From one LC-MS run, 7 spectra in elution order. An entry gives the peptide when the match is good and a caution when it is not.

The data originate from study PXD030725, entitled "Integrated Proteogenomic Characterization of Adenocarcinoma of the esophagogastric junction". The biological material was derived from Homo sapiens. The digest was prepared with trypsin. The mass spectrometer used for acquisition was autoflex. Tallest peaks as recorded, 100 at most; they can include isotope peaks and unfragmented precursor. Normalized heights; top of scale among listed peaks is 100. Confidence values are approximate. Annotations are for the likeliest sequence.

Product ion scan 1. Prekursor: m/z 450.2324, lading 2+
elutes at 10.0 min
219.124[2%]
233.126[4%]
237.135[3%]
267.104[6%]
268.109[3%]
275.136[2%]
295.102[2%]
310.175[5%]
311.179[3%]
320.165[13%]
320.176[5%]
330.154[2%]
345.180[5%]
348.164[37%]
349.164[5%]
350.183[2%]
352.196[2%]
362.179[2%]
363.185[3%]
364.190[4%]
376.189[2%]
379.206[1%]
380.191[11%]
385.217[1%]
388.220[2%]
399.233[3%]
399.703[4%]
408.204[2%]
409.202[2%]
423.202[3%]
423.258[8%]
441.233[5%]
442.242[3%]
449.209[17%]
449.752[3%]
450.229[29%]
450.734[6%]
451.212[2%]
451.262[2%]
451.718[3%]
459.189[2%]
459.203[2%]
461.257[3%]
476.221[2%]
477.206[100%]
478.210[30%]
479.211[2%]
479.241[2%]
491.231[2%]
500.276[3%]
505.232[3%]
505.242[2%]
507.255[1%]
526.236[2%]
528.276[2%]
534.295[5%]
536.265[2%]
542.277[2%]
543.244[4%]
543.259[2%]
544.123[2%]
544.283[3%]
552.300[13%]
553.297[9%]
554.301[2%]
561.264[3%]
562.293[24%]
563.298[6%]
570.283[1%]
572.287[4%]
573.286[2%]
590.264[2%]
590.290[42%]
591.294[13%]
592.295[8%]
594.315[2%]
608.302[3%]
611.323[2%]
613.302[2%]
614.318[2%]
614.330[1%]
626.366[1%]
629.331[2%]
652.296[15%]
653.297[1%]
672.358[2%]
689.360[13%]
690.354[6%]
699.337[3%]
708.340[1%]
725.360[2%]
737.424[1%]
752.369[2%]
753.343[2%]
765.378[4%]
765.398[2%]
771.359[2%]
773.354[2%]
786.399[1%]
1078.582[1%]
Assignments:
310.18 → y2 +YK
423.26 → y3 +L
552.30 → y4 +E
689.36 → y5 +H
345.18 → y5++
348.16 → b3 +(pyro)-EVH
477.21 → b4 +E
590.29 → b5 +L
534.30 → y4-H2O
330.15 → b3-H2O
572.29 → b5-H2O
449.21 → a4
562.29 → a5
441.23 → precursor-H2O++
450.23 → precursor++
237.14 → internal VH
362.18 → internal HEL-H2O
380.19 → internal HEL
349.16 → b3 isotope
450.73 → precursor++ isotope
478.21 → b4 isotope
479.21 → b4 2nd isotope
563.30 → a5 isotope
573.29 → b5-H2O isotope
591.29 → b5 isotope
592.30 → b5 2nd isotope
Proposed sequence: (pyro)-EVHELYK
Certainty: fair, 70%
Next best: none close

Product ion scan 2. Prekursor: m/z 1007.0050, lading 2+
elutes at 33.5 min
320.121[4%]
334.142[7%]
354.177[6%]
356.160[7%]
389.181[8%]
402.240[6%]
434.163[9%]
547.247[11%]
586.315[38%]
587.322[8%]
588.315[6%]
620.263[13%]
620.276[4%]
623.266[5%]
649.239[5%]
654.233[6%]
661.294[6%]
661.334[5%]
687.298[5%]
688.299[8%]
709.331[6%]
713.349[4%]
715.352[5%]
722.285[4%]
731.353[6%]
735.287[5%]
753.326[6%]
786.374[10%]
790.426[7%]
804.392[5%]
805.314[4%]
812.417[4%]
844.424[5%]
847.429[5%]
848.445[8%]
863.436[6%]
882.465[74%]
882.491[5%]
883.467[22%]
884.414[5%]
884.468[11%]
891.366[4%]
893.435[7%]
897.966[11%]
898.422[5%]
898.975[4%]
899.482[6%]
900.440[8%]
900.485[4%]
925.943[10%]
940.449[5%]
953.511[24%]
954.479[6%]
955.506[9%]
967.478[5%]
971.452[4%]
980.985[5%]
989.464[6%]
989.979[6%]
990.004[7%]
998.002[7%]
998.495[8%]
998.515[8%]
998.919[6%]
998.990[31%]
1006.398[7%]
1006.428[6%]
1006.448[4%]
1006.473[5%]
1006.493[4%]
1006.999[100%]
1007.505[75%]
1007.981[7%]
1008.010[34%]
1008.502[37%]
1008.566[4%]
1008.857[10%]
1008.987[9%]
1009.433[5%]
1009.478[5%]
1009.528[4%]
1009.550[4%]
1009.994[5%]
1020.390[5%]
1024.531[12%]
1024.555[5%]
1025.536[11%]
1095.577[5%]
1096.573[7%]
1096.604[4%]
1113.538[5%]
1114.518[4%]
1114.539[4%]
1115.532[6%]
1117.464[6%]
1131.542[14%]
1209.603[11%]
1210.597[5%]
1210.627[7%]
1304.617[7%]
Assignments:
402.24 → y4
586.32 → y6 +PS
882.47 → y9 +PAQ
953.51 → y10 +A
1024.53 → y11 +A
1095.58 → y12 +A
1209.60 → y13 +N
790.43 → y17++
847.43 → y18++ +N
897.97 → y19++ +T
320.12 → b2 +W(diox)T
434.16 → b3 +N
547.25 → b4 +L
804.39 → b7 +GTV
989.46 → b9 +NA
1131.54 → b11 +AA
687.30 → b6-H2O
688.30 → b6-NH3
786.37 → b7-H2O
971.45 → b9-H2O
1113.54 → b11-H2O
1114.52 → b11-NH3
998.00 → precursor-H2O++
1007.00 → precursor++
587.32 → y6 isotope
883.47 → y9 isotope
884.47 → y9 2nd isotope
998.50 → precursor-H2O++ isotope
1007.51 → precursor++ isotope
1008.01 → precursor++ 2nd isotope
1008.50 → precursor++ 3rd isotope
1025.54 → y11 isotope
1114.54 → b11-H2O isotope
1210.60 → y13 isotope
Proposed sequence: W(diox)TNLGTVNAAAPAQPSTGPK
Certainty: good, 90%
Next best: none close
Matched intensity: 59%
Bonds covered: 11 of 19
Protein match: Amyloid beta A4 precursor protein-binding family B member 1-interacting protein (APBB1IP, Q7Z5R6)

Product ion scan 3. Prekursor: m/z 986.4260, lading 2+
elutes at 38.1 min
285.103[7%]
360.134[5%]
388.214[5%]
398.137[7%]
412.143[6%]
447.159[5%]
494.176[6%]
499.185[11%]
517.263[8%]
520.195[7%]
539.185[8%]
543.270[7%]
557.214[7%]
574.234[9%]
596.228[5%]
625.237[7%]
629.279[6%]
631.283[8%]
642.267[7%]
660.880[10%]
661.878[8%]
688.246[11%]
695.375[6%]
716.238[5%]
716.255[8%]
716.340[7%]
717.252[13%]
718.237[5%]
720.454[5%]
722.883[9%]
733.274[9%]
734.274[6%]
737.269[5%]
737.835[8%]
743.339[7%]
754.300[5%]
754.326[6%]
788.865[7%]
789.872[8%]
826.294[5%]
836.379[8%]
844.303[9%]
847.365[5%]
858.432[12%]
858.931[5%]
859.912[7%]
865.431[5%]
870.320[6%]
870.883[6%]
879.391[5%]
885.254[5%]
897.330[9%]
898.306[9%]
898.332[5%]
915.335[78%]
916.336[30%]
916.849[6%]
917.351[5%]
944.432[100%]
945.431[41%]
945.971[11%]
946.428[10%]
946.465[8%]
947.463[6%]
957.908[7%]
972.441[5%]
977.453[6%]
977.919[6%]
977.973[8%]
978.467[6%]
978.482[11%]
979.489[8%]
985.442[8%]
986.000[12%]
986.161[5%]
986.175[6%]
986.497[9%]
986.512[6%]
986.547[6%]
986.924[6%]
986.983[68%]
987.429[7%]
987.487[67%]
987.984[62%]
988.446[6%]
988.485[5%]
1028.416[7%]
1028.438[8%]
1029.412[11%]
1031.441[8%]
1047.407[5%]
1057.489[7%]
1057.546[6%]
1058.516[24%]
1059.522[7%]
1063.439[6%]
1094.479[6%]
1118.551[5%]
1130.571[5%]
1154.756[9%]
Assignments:
388.21 → y4
517.26 → y5 +E
847.37 → y8 +SQD
944.43 → y9 +P
836.38 → y16++
733.27 → b6
844.30 → b7 +Q(-nh3)
915.34 → b8 +A
1028.42 → b9 +L
499.19 → b4-NH3
716.24 → b6-NH3
826.29 → b7-H2O
897.33 → b8-H2O
898.31 → b8-NH3
977.92 → precursor-NH3++
734.27 → b6 isotope
898.33 → b8-H2O isotope
916.34 → b8 isotope
945.43 → y9 isotope
946.43 → y9 2nd isotope
Proposed sequence: WNNTGC(cam)Q(-nh3)ALPSQDEGPSK
Certainty: speculative, 25%
Next best: WNN(-nh3)TGC(cam)QALPSQDEGPSK [speculative, 25%]; WN(-nh3)NTGC(cam)QALPSQDEGPSK [speculative, 20%]
The peaks do not settle the modification site.

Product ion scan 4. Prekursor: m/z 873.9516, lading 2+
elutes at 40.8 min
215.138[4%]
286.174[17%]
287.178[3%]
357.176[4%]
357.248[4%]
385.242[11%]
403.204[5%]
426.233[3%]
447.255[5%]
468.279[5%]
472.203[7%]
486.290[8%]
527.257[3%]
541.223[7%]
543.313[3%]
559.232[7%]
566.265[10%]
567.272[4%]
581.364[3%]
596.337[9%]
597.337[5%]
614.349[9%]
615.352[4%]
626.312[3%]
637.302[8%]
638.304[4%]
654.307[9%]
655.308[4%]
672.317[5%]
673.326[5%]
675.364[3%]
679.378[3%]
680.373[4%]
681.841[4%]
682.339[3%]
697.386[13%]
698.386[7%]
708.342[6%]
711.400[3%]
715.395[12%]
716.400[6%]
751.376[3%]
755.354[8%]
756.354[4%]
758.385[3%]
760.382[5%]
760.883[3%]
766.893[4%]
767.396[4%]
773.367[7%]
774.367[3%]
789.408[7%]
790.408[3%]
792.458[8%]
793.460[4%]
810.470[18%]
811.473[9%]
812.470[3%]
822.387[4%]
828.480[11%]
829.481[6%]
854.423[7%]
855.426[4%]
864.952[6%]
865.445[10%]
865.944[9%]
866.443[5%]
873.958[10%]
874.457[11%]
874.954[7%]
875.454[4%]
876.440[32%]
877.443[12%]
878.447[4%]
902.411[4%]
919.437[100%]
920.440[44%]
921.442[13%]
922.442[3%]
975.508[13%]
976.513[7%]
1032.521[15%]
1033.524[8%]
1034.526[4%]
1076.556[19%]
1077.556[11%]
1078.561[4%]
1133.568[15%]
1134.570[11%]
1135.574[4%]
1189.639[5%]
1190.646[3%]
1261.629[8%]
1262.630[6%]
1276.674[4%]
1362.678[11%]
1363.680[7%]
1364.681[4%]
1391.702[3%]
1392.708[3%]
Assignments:
403.20 → y3 +NNR
566.27 → y4 +Y
637.30 → y5 +A
708.34 → y6 +A
822.39 → y7 +N
919.44 → y8 +P
1032.52 → y9 +L
1133.57 → y10 +T
1261.63 → y11 +Q
1362.68 → y12 +T
681.84 → y12++
766.89 → y14++ +AV
215.14 → b2 +TI
286.17 → b3 +A
385.24 → b4 +V
486.29 → b5 +T
614.35 → b6 +Q
715.40 → b7 +T
828.48 → b8 +L
902.41 → y8-NH3
758.39 → y14-NH3++
468.28 → b5-H2O
596.34 → b6-H2O
697.39 → b7-H2O
810.47 → b8-H2O
357.25 → a4
864.95 → precursor-H2O++
865.45 → precursor-NH3++
873.96 → precursor++
426.23 → internal TLPN
287.18 → b3 isotope
567.27 → y4 isotope
597.34 → b6-H2O isotope
615.35 → b6 isotope
638.30 → y5 isotope
682.34 → y12++ isotope
698.39 → b7-H2O isotope
716.40 → b7 isotope
767.40 → y14++ isotope
811.47 → b8-H2O isotope
812.47 → b8-H2O 2nd isotope
829.48 → b8 isotope
865.94 → precursor-NH3++ isotope
866.44 → precursor-NH3++ 2nd isotope
874.46 → precursor++ isotope
874.95 → precursor++ 2nd isotope
875.45 → precursor++ 3rd isotope
920.44 → y8 isotope
921.44 → y8 2nd isotope
922.44 → y8 3rd isotope
1033.52 → y9 isotope
1034.53 → y9 2nd isotope
1134.57 → y10 isotope
1135.57 → y10 2nd isotope
1262.63 → y11 isotope
1363.68 → y12 isotope
1364.68 → y12 2nd isotope
Proposed sequence: TIAVTQTLPNAAYNNR
Certainty: firm, 99%
Next best: none close
Matched intensity: 67%
Bonds covered: 12 of 15
Protein match: Olfactomedin-4 (OLFM4, Q6UX06)

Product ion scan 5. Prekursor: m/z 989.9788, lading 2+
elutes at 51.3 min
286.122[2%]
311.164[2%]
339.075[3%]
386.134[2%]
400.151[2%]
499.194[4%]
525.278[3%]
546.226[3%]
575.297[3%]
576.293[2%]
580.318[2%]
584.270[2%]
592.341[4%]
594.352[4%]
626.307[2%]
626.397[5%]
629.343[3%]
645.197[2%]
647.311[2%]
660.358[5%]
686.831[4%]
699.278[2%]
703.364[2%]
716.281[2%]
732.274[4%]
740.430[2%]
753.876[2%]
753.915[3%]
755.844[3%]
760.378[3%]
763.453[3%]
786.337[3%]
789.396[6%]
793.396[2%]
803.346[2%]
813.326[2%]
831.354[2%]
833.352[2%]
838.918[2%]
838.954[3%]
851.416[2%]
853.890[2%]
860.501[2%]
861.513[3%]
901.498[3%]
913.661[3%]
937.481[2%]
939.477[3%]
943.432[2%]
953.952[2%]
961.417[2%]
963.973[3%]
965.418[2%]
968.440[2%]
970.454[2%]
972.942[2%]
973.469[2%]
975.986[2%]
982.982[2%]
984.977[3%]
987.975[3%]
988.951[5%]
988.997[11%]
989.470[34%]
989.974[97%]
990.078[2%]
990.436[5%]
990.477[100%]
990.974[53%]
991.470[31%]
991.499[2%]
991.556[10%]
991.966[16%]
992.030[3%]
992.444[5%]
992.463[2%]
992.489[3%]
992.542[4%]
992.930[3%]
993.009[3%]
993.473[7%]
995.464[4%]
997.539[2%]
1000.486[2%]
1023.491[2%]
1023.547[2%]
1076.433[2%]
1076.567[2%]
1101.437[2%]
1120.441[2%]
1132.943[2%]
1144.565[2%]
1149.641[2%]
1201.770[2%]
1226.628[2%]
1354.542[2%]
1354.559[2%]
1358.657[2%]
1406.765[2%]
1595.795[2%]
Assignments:
626.40 → y5
763.45 → y6 +H
860.50 → y7 +P
703.36 → y12++
753.88 → y13++ +T
386.13 → b3 +C(pyrocam)EL
732.27 → b7
831.35 → b8 +V
813.33 → b8-H2O
1101.44 → b10-H2O
989.97 → precursor++
990.48 → precursor++ isotope
990.97 → precursor++ 2nd isotope
991.47 → precursor++ 3rd isotope
Proposed sequence: C(pyrocam)ELSTSAVQC(cam)PHPQILR
Certainty: tentative, 40%
Next best: none close

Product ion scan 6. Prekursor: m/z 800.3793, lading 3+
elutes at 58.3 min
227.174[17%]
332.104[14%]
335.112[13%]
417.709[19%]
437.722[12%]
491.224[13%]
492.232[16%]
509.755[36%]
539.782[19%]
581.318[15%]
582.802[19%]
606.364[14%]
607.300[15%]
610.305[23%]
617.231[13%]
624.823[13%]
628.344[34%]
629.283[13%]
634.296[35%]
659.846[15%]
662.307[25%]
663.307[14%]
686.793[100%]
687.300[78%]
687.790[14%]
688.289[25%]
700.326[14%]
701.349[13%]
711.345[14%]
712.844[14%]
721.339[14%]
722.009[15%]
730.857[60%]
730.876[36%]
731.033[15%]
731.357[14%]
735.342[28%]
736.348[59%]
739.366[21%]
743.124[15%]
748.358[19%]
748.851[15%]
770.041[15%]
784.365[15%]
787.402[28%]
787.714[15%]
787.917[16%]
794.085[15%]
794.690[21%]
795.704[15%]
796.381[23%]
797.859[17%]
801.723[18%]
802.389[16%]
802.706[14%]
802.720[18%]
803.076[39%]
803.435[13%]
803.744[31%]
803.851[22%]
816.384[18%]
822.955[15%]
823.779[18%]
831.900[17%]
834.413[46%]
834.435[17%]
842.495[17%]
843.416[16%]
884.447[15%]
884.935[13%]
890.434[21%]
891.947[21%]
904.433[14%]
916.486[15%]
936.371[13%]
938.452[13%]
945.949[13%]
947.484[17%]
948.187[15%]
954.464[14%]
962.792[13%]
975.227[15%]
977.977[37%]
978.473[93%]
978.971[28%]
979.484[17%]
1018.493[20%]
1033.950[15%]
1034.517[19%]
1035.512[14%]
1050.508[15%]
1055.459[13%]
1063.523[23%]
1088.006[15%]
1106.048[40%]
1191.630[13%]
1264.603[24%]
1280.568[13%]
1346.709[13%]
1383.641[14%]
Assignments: -
Proposed sequence: no reliable match

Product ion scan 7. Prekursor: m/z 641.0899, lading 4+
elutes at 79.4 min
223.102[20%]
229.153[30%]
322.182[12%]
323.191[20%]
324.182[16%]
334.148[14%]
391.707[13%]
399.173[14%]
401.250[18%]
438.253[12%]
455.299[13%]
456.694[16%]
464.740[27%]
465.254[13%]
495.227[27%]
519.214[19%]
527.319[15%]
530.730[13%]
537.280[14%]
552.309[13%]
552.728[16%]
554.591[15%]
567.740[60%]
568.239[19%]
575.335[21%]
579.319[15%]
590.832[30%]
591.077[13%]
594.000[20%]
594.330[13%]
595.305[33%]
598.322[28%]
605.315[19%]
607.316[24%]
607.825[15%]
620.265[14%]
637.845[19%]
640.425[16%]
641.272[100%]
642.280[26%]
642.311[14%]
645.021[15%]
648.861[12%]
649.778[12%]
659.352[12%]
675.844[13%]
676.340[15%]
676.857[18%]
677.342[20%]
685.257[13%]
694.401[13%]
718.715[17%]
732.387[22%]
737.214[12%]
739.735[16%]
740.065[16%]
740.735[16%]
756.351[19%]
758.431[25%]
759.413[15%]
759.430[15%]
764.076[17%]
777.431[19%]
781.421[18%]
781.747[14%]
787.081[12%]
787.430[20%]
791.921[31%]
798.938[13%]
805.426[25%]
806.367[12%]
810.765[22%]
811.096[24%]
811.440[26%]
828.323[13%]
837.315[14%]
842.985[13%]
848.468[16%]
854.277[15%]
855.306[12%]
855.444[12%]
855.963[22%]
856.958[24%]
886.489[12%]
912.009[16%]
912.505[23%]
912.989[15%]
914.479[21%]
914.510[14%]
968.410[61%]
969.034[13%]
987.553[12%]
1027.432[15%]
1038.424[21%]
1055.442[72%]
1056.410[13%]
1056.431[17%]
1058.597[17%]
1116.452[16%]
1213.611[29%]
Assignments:
322.18 → y2 +FR
777.43 → y6
914.48 → y7 +H
1213.61 → y10 +GLE
607.32 → y10++
675.84 → y11++ +H
732.39 → y12++ +L
855.44 → y14++ +FV
912.01 → y15++ +L
739.74 → y19+++
787.08 → y21+++ +AA
810.77 → y22+++ +A
759.41 → y6-H2O
598.32 → y10-H2O++
676.34 → y11++ isotope
740.07 → y19+++ isotope
811.10 → y22+++ isotope
912.51 → y15++ isotope
Proposed sequence: MAAAGSHLLFVLHGLEHLNLDFR
Certainty: firm, 99%
Next best: none close
Matched intensity: 17%
Bonds covered: 11 of 22
Protein match: NLR family member X1 (NLRX1, Q86UT6)